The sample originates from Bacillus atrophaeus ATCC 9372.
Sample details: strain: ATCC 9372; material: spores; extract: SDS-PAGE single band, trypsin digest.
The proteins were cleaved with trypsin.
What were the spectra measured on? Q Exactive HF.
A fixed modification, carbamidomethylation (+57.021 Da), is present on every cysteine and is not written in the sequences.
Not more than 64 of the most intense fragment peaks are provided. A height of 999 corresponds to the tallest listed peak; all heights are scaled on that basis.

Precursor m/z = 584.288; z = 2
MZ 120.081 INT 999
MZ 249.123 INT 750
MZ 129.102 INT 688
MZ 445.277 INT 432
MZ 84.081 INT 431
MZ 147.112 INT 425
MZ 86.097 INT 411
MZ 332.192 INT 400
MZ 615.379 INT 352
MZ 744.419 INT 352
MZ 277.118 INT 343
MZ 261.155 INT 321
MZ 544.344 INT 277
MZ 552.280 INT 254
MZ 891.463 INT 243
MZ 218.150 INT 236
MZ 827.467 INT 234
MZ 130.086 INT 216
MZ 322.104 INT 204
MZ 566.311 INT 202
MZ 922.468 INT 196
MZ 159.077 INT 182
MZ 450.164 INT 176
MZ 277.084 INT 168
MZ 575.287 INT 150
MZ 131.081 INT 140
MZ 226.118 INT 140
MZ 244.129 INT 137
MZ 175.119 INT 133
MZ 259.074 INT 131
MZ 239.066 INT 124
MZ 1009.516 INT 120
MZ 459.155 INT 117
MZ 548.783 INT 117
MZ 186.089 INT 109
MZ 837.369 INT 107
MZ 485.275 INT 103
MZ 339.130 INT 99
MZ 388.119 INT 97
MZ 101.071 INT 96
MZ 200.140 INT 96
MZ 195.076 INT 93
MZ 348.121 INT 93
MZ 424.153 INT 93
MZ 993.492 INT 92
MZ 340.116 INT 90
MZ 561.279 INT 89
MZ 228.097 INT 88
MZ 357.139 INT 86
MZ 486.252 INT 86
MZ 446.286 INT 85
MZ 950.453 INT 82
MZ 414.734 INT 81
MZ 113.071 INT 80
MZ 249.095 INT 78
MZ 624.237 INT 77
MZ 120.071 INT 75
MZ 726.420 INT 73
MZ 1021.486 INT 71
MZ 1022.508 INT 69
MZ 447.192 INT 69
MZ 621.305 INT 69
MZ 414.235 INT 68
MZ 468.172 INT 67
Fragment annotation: 147.112 (y1) | 261.155 (y2) | 332.192 (y3) | 445.277 (y4) | 544.344 (y5) | 615.379 (y6) | 744.419 (y7) | 891.463 (y8) | 277.118 (b2) | 424.153 (b3) | 624.237 (b5) | 129.102 (y1-H2O) | 130.086 (y1-NH3) | 244.129 (y2-NH3) | 726.420 (y7-H2O) | 827.467 (y8-CH4SO) | 249.123 (a2) | 575.287 (parent-H2O(2+)) | 259.074 (int. EM(ox)-H2O) | 277.084 (int. EM(ox)) | 348.121 (int. M(ox)EA) | 447.192 (int. M(ox)EAV) | 84.081 (imm K-NH3) | 86.097 (imm L/I) | 120.081 (imm F)
ID: FEM(ox)EAVLANK (very strong, 99%)
Monoisotopic mass: 1166.5642 Da
Intensity explained: 64%
Backbone bonds with an ion: 8 of 9
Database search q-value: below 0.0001
Protein match: 2-cys peroxiredoxin (BATR1942_04875, A0ABM5LVR2)
Position in protein: 13-22
Organism: Bacillus atrophaeus
Neutral mass: 1166.561 Da
Order taken from the database: F1-E2